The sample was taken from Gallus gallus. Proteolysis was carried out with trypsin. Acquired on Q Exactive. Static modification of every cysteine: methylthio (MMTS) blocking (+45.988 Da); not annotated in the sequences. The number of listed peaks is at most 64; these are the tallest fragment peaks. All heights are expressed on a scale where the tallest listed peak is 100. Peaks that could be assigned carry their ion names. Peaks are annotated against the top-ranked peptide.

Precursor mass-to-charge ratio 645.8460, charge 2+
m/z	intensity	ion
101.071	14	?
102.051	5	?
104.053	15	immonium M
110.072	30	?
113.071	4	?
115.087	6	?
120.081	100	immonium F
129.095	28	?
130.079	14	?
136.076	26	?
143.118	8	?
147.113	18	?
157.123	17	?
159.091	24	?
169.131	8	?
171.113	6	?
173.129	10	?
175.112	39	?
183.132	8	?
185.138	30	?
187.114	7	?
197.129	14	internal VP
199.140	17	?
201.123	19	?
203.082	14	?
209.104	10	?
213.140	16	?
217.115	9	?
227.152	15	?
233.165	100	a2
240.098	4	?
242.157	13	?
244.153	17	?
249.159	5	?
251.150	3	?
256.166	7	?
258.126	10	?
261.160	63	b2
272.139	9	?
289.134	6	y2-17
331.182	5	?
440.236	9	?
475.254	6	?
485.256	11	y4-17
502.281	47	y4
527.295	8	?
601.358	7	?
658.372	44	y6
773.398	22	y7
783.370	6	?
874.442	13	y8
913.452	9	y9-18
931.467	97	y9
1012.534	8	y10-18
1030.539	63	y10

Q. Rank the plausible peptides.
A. FLVGTDGVPVMR
Confidence: 99%

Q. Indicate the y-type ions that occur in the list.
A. y4, y6, y7, y8, y9 and y10.